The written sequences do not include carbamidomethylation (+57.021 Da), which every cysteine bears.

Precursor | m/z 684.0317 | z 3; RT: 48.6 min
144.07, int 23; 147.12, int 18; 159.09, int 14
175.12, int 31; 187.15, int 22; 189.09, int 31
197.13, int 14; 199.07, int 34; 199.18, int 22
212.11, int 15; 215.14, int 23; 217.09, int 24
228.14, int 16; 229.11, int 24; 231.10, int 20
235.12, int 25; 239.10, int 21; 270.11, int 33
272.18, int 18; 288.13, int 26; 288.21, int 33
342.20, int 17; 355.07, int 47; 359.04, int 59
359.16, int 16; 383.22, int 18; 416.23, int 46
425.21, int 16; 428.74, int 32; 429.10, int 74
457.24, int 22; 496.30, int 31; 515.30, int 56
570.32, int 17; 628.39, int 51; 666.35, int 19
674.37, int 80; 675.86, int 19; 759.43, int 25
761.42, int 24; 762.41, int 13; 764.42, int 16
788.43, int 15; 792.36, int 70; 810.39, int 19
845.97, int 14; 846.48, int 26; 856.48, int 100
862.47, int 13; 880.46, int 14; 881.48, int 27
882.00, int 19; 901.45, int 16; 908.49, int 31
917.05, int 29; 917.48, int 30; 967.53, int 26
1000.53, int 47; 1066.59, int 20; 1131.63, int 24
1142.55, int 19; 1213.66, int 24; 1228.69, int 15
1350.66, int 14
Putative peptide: ITTTTTSSSGLGSPMIVGSPR
Certainty: 0.90
PTMs: none
Elemental formula: C85H148N24O32S
Precursor mass error: +15.6 ppm
Bonds covered: 9 of 20
From protein: Myeloid-associated differentiation marker (MYADM, Q96S97)
Location: 10-30
Protein's organism: Homo sapiens
Observed mass: 2049.073 Da
Cleavage: one end was not made by the enzyme
Order not fixed by the main ion series: I1-T2, T3-L11, G12-S13, G18-S19
Fragment ions:
  175.12 y1
  187.15 a2
  197.13 b2-18
  215.14 b2
  272.18 y2
  416.23 y4
  428.74 y8^2
  515.30 y5
  628.39 y6
  759.43 y7
  856.48 y8
  1000.53 y10

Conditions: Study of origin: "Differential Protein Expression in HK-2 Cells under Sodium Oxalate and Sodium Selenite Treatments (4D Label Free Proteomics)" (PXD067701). Sample origin: Homo sapiens. Experimental condition: strain: HK-2; material: cells. Proteolytic enzyme: trypsin. These are HCD spectra acquired on Q Exactive.